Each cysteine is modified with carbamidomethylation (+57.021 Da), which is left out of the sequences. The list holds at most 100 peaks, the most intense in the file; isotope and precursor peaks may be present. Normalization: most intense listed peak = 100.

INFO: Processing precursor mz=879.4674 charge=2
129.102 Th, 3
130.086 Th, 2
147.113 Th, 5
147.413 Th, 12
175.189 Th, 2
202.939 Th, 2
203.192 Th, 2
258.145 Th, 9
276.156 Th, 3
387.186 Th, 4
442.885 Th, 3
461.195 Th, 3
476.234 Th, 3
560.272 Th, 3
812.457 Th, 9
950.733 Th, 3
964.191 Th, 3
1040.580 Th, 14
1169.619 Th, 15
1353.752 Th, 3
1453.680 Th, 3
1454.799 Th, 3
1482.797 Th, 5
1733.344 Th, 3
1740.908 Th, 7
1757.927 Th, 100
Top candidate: RELTQALLDELAEEK, high
Modifications: none
Formula: C75H128N20O28
Monoisotopic mass: 1756.9207 Da
Precursor mass error: -0.3 ppm
Backbone bonds with an ion: 7 of 14
Source protein: Protein krasavietz (LOC113501687, A0A7E5WDD5)
Residues: 256-270
Species: Trichoplusia ni
Neutral mass: 1756.920 Da
Matched peaks: 129.102 [y(1)-H2O]; 130.086 [y(1)-NH3]; 147.113 [y(1)]; 258.145 [y(2)-H2O]; 276.156 [y(2)]; 387.186 [y(3)-H2O]; 476.234 [y(4)]; 812.457 [b(7)]; 1040.580 [b(9)]; 1169.619 [b(10)]; 1353.752 [b(12)]; 1454.799 [y(13)-H2O]; 1482.797 [b(13)]; 1757.927 [prec]

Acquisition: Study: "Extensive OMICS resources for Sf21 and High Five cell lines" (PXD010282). The study's record names Spodoptera frugiperda and Trichoplusia ni. Protease for the digest: trypsin. Note that fragments of known charge are reported as if singly charged.